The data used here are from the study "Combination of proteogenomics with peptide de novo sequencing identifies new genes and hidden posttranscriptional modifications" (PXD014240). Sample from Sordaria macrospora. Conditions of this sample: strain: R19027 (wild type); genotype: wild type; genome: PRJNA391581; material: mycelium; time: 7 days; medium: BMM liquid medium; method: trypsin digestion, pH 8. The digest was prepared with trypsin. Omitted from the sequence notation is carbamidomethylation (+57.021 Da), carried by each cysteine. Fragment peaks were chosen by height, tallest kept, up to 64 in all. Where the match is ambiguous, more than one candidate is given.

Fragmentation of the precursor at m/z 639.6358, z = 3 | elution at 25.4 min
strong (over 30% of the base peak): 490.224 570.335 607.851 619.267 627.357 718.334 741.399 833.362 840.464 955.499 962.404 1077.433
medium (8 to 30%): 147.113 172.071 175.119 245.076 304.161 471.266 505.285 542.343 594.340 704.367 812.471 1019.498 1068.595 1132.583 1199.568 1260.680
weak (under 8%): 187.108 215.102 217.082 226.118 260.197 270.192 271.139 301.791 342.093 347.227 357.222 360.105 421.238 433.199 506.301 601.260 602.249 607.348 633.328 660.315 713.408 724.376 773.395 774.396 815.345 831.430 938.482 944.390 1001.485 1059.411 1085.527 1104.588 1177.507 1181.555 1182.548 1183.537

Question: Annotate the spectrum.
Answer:
175.119  y1
304.161  y2
433.199  y3
490.224  y4
619.267  y5
718.334  y6
833.362  y7
962.404  y8
1077.433  y9
270.192  b2
357.222  b3
471.266  b5
570.335  b6
627.357  b7
741.399  b8
840.464  b9
955.499  b10
1199.568  b12
601.260  y5-H2O
815.345  y7-H2O
944.390  y8-H2O
1059.411  y9-H2O
724.376  b8-NH3
1181.555  b12-H2O
542.343  a6
713.408  a8
812.471  a9
172.071  internal-GN
187.108  internal-VD-CO
215.102  internal-VD
217.082  internal-DE-CO
245.076  internal-DE
271.139  internal-VGN
342.093  internal-DED-H2O
360.105  internal-DED

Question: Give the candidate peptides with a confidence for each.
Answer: RISGGVGNVDEDVEGEER
Confidence in the match: confident

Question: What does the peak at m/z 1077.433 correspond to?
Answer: m/z 1077.433, ion y9, the last 9 residues (DEDVEGEER), charge 1+.

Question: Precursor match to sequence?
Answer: The theoretical value, m/z 639.6363, yields a relative error of -0.8 ppm.